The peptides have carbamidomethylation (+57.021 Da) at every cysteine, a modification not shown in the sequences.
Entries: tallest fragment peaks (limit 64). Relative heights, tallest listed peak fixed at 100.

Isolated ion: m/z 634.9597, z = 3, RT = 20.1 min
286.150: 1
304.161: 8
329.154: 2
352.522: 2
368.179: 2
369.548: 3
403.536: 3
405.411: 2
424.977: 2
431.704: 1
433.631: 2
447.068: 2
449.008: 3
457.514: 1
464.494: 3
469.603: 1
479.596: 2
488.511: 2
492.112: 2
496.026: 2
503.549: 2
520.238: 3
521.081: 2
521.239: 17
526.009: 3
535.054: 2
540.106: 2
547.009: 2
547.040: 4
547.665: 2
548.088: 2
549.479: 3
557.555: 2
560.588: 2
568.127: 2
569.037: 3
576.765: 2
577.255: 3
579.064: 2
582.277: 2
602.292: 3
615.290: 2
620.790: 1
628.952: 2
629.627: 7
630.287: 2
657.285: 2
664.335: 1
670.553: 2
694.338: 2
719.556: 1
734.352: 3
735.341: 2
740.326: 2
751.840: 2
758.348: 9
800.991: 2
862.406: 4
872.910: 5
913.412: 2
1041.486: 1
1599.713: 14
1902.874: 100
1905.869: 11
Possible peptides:
#1 SADKNFAQPWTHTDER, 99%
Modified residues: none
Theoretical neutral mass: 1901.8656 Da
Share of listed intensity explained: 63%
Bonds covered: 8 of 15
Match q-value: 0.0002
Protein match: TonB-dependent receptor (CCNA_03023, A0A0H3CAJ6)
Protein's organism: Caulobacter vibrioides
Termini: one end was not made by the enzyme
Order taken from the database: S1-A2, D3-F6, P9-W10, T13-D14, E15-R16
Assigned peaks:
1902.874	precursor
521.239	y(8) 2+
1599.713	b(14)
758.348	y(6)
304.161	y(2)
872.910	y(14) 2+
862.406	b(8)
520.238	y(4)
734.352	b(7)
582.277	y(14) 3+
329.154	y(5) 2+
740.326	y(6)-H2O
615.290	b(11)-NH3 2+
628.952	precursor-H2O 3+
657.285	y(5)
576.765	y(9)-NH3 2+
620.790	y(10) 2+
1041.486	y(8)
286.150	y(2)-H2O
431.704	b(8) 2+

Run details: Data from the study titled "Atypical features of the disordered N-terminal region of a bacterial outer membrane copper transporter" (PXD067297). Source organism: Caulobacter vibrioides NA1000. Sample details: strain: NA1000; medium: PYE. Protease for the digest: trypsin. Mass spectrometer used: timsTOF Pro.